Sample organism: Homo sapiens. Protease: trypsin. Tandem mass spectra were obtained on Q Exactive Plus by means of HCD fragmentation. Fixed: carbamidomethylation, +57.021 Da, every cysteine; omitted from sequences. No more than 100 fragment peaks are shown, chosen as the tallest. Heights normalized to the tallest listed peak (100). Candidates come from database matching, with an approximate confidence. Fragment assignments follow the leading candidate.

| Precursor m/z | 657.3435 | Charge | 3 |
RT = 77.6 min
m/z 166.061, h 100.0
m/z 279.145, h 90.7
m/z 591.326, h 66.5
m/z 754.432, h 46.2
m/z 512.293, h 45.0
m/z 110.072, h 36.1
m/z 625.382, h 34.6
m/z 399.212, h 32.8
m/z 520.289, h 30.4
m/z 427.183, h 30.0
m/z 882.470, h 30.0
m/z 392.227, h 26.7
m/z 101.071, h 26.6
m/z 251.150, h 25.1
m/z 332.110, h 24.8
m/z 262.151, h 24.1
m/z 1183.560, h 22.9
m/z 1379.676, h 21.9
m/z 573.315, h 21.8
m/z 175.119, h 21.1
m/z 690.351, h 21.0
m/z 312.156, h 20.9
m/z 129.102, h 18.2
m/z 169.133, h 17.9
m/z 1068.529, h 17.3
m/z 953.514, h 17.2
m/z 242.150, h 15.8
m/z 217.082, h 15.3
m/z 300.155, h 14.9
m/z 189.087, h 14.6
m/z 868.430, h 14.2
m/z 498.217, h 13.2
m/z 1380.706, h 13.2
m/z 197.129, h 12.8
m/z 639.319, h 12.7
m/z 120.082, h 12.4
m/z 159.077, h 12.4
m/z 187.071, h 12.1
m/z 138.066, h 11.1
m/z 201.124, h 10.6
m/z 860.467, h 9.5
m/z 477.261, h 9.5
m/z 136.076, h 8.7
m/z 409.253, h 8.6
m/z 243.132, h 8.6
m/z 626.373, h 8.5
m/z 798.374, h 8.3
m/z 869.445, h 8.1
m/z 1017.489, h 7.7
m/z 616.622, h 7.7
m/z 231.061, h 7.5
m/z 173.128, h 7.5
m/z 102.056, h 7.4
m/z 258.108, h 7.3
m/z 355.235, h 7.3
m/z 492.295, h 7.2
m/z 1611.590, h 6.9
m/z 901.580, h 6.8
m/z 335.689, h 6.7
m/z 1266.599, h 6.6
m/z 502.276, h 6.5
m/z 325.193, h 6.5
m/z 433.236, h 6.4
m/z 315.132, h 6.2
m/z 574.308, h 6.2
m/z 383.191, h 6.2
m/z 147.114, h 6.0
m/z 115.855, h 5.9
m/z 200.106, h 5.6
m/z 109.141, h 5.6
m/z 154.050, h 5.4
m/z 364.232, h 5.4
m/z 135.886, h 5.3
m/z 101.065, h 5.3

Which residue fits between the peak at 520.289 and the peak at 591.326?
Between the peaks lies a gap of 71.037, matching alanine (A), for which the residue mass is 71.037.

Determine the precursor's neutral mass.
With 1.00728 as the proton mass, (m/z − 1.00728) × 3 = 1969.009 Da.

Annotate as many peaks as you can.
y1 (175.12), y2 (262.15), y3 (399.21), y3 2+ (200.11), y4 (512.29), y5 (625.38), y6 (754.43), y7 (882.47), y8 (953.51), y8 2+ (477.26), y9 (1068.53), y10 (1183.56), y12 (1379.68), y12 2+ (690.35), b1 (166.06), b2 (279.15), b3 (392.23), b4 (520.29), b5 (591.33), b9 (1017.49), y7-NH3 2+ (433.24), b4-H2O (502.28), b5-H2O (573.32), b5-NH3 (574.31), b6-H2O 2+ (335.69), a1 (138.07), a2 (251.15), a3 (364.23), a4 (492.30), internal-DA-CO (159.08), internal-PV-CO (169.13), internal-DA (187.07), internal-PV (197.13), internal-DD (231.06), internal-LQ (242.15), internal-EI (243.13), internal-QE (258.11), internal-PVD (312.16), internal-DAQ (315.13), internal-LLQ (355.24), internal-APVD (383.19), internal-PVDD (427.18), internal-PVDDA (498.22), immonium Q (101.07), immonium E (102.06), immonium H (110.07)

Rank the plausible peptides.
[+27.9949]-HLLQAPVDDAQEILHSR
Confidence: high
Could also be: n/a

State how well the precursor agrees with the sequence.
From the calculated m/z, 657.3412, an error of +3.5 ppm follows.